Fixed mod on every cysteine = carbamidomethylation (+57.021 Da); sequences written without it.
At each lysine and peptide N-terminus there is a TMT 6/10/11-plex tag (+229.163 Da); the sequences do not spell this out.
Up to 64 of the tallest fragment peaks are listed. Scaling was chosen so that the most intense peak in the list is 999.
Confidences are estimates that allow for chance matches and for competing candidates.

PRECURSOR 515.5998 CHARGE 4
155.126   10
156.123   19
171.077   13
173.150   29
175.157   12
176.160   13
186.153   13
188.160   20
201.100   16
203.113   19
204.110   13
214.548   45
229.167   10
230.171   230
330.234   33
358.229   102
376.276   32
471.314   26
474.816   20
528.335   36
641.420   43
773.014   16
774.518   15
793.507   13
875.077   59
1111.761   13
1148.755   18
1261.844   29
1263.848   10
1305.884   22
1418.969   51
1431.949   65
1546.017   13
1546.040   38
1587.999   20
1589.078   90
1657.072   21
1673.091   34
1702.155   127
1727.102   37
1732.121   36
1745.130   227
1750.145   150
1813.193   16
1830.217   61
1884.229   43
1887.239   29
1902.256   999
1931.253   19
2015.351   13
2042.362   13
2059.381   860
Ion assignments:
ion	m/z
y1 +K	376.276
y4^2 +TNK	474.816
y5 +K	1305.884
y6 +I	1418.969
y8 +GI	1589.078
y9 +I	1702.155
b1 +Q	358.229
b2 +I	471.314
b3 +G	528.335
b4 +I	641.420
b6 +IK	1111.761
a1	330.234
parent	2059.381
whole tag	230.171
Proposed peptide: QIGIIKTNKK, very strong
PTMs: only the fixed ones
Molecular formula: C83[13C]16H175N19[15N]4O22
Theoretical neutral mass: 2058.3700 Da
Mass error: +0.0 ppm
Share of listed intensity explained: 43%
Backbone bonds with an ion: 7 of 9

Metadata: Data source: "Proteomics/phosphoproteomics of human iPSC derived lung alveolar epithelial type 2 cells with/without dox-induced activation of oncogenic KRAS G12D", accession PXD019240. The sample was obtained from Homo sapiens. Sample details: strain: iPSC line with NKX2-1 GFP and SFTPC tdTomato reporters; material: iPSC-derived alveolar epithelial type 2 cells; genotype: doxycycline-inducible KRAS G12D in AAVS1; extract: whole proteome; tmt mix: doxycycline vs vehicle. Proteolysis was carried out with trypsin. The data come from Q Exactive HF-X. The peak lists were processed by MaxQuant, which moves fragments of known charge to their 1+ m/z.